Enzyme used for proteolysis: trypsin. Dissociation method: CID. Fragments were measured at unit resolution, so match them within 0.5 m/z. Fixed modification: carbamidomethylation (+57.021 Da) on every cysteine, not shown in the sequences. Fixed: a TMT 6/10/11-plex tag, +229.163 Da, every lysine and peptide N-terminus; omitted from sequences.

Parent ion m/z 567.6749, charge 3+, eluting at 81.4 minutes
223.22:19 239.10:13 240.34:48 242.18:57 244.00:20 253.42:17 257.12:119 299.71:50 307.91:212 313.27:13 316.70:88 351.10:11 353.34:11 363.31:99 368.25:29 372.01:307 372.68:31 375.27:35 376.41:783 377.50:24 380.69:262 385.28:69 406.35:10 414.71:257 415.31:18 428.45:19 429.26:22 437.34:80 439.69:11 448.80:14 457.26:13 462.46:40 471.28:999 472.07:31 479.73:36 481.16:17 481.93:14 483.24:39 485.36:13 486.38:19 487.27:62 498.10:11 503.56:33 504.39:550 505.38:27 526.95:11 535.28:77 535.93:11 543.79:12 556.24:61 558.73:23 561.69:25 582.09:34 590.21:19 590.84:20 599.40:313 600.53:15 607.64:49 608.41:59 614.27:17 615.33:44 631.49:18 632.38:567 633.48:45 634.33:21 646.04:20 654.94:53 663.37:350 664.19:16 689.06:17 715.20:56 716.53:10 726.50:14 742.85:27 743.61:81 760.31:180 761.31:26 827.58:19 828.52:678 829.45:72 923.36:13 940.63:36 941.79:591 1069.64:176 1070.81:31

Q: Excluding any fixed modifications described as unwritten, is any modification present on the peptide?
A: No, there is none to report.

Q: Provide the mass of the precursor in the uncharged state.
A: From (m/z − 1.00728) × 3 we get 1700.003 Da.

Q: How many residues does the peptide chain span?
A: It contains 10 residues.

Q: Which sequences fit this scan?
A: {"AIWDLLQQQK": "99%"}

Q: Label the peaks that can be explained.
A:
mz,ion
316.70,y(3)^2+
376.41,y(1)
377.50,y(1) iso1
380.69,y(4)^2+
414.71,b(5)^2+
437.34,y(5)^2+
471.28,b(6)^2+
504.39,y(2)
505.38,y(2) iso1
599.40,b(8)^2+
632.38,y(3)
633.48,y(3) iso1
663.37,b(9)^2+
743.61,y(4)-NH3
760.31,y(4)
761.31,y(4) iso1
828.52,b(5)
829.45,b(5) iso1
941.79,b(6)
1069.64,b(7)
1070.81,b(7) iso1

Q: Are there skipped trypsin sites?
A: None present.